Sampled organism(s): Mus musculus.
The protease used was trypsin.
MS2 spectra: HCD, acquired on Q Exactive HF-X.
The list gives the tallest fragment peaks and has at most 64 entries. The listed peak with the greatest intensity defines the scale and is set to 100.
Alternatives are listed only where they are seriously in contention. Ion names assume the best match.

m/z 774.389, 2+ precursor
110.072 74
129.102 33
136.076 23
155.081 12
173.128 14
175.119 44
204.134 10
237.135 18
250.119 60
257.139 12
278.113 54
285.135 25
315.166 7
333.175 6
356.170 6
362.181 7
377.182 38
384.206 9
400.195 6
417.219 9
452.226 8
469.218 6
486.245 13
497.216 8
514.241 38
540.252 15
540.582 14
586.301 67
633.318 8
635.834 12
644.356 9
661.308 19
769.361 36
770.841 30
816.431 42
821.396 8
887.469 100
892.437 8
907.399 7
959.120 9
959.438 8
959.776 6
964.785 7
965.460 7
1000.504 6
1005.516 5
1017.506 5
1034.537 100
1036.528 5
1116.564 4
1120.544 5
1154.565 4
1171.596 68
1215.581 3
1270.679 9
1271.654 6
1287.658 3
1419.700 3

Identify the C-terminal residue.
R, that is, arginine.

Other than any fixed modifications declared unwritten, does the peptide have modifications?
No modification to report.

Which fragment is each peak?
{"110.072": "imm(H)", "136.076": "imm(Y)", "175.119": "y_1", "237.135": "int VH", "250.119": "a_2", "257.139": "int HF-CO", "278.113": "b_2", "285.135": "int HF", "356.170": "int HFA", "377.182": "b_3", "384.206": "int VHF", "400.195": "y_3-NH3", "417.219": "y_3", "486.245": "a_4", "497.216": "b_4-NH3", "514.241": "b_4", "586.301": "y_10 2+", "633.318": "a_5", "635.834": "y_11 2+", "661.308": "b_5", "816.431": "y_7", "887.469": "y_8", "1017.506": "y_9-NH3", "1034.537": "y_9", "1154.565": "y_10-NH3", "1171.596": "y_10"}

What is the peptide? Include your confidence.
NYVHFAATQVQNR
Reliability: very high

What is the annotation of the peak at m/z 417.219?
m/z 417.219, ion y_3, the last 3 residues (QNR), charge 1+.